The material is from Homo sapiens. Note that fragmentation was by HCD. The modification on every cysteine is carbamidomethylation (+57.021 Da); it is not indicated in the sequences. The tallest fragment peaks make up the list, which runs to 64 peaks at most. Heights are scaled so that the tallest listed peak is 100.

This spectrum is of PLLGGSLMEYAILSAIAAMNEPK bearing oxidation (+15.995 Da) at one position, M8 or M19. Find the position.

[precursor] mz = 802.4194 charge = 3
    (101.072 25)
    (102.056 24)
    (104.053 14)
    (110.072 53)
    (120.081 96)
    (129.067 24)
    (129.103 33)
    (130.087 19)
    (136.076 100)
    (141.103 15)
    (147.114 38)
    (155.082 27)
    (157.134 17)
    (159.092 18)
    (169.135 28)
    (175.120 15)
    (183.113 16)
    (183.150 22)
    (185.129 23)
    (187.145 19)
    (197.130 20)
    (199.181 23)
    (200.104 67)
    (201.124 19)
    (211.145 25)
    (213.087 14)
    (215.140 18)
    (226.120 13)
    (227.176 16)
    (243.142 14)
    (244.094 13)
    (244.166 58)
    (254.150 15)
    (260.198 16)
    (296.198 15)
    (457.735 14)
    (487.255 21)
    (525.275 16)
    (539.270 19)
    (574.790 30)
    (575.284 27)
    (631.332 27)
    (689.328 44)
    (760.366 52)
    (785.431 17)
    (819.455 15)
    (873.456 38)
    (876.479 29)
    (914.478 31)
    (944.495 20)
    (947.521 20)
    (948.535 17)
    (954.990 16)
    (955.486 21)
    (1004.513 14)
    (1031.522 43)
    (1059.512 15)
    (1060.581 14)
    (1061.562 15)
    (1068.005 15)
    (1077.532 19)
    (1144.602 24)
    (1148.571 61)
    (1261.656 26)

The position is M8, as in PLLGGSLM(ox)EYAILSAIAAMNEPK. Modification at M8 explains y6 at 689.328, y7 at 760.366 and b11 at 1148.571; modification at M19 does not.

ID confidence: 99%
Fragment annotation: immonium E = 102.056; immonium M = 104.053; y1-H2O = 129.103; y1-NH3 = 130.087; immonium Y = 136.076; y1 = 147.114; int. AI-CO = 157.134; int. SL-H2O = 183.113; a2 = 183.150; int. AI = 185.129; int. LL-CO = 199.181; int. SL = 201.124; b2 = 211.145; int. LL = 227.176; int. NE = 244.094; y2 = 244.166; y4 = 487.255; y6 = 689.328; y7 = 760.366; b8 = 785.431; y8 = 873.456; b9 = 914.478; y9 = 944.495; y10 = 1031.522; b10-H2O = 1059.512; b10 = 1077.532; y11 = 1144.602; b11 = 1148.571; b12 = 1261.656